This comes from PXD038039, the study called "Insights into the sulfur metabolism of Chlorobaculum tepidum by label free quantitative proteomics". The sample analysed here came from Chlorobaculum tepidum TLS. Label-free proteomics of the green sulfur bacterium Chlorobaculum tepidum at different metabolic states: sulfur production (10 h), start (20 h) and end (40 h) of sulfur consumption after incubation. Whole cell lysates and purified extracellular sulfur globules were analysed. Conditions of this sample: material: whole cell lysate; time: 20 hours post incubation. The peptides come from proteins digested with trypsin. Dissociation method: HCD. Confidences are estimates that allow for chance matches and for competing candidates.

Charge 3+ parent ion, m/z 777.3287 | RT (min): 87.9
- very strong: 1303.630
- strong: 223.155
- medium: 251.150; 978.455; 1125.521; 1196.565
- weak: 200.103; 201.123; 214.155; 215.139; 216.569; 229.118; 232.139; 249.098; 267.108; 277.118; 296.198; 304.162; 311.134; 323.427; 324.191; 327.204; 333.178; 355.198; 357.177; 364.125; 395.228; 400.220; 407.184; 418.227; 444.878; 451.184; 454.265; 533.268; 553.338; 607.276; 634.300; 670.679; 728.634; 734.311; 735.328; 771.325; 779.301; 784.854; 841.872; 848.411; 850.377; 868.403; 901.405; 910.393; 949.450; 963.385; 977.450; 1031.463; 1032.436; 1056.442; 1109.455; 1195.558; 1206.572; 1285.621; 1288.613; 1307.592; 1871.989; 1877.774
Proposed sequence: EHDEHNWDEFDESTIRDR [high, 90%]
Modifications: none
Chemical formula: C97H136N30O38
Monoisotopic mass: 2328.9632 Da
Error: +0.5 ppm
Taxon: Chlorobaculum tepidum
Order taken from the database: D3-E4, W7-D8, E9-R18
Fragment annotation:
m/z 249.098: b2-H2O
m/z 267.108: b2
m/z 364.125: b3-H2O
m/z 634.300: y10++
m/z 734.311: y17+++
m/z 771.325: parent-H2O+++
m/z 784.854: y12++
m/z 841.872: y13++
m/z 901.405: y14-H2O++
m/z 910.393: y14++
m/z 1032.436: y16++
Probable co-eluting peptide: VEQAFELSDASAER (2+, m/z 776.37): b2 229.118, y2 304.162, b3 357.177, y5 533.268, y7 735.328, y8 848.411, y9 977.450, y11 1195.558